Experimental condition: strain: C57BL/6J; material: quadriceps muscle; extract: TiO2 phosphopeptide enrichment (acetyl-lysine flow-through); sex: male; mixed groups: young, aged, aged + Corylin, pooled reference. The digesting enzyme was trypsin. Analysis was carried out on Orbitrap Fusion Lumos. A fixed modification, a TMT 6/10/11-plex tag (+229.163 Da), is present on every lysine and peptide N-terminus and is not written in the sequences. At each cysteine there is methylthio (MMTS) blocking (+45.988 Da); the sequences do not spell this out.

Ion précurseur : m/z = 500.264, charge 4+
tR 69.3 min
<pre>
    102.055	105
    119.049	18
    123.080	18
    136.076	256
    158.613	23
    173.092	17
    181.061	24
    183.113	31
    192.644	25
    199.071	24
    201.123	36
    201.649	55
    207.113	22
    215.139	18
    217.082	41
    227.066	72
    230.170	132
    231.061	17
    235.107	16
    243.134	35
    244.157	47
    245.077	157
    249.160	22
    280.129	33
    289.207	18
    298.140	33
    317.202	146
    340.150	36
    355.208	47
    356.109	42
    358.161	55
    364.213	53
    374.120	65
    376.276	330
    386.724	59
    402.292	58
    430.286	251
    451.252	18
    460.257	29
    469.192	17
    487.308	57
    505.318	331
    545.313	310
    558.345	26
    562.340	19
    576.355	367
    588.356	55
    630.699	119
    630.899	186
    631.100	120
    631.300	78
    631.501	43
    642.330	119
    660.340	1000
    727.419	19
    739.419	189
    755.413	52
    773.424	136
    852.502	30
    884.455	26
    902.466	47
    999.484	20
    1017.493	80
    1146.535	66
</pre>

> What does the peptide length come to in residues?
The peptide has 13 residues.

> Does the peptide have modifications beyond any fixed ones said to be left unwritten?
Yes, record deamidation on Q12.

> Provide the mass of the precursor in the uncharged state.
The m/z less the proton mass (1.00728), all multiplied by 4, is 1997.027 Da.

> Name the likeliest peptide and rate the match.
SIDDLEDELYAQ(deam)K
Conf.: 0.99
Could also be: none in contention

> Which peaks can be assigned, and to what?
376.276 y(1), 505.318 y(2), 576.355 y(3), 739.419 y(4), 852.502 y(5), 317.202 b(1), 430.286 b(2), 545.313 b(3), 660.340 b(4), 773.424 b(5), 902.466 b(6), 1017.493 b(7), 1146.535 b(8), 487.308 y(2)-H2O, 558.345 y(3)-H2O, 642.330 b(4)-H2O, 755.413 b(5)-H2O, 884.455 b(6)-H2O, 999.484 b(7)-H2O, 289.207 a(1), 402.292 a(2), 207.113 int(YA-CO), 215.139 int(LE-CO), 217.082 int(ED-CO), 227.066 int(ED-H2O), 231.061 int(DD), 235.107 int(YA), 243.134 int(LE), 245.077 int(ED), 340.150 int(DLE-H2O), 356.109 int(EDE-H2O), 358.161 int(DLE), 374.120 int(EDE), 102.055 imm(E), 136.076 imm(Y), 230.170 intact tag

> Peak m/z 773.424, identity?
The ion b(5) accounts for m/z 773.424: the first 5 residues (SIDDL), charge 1+.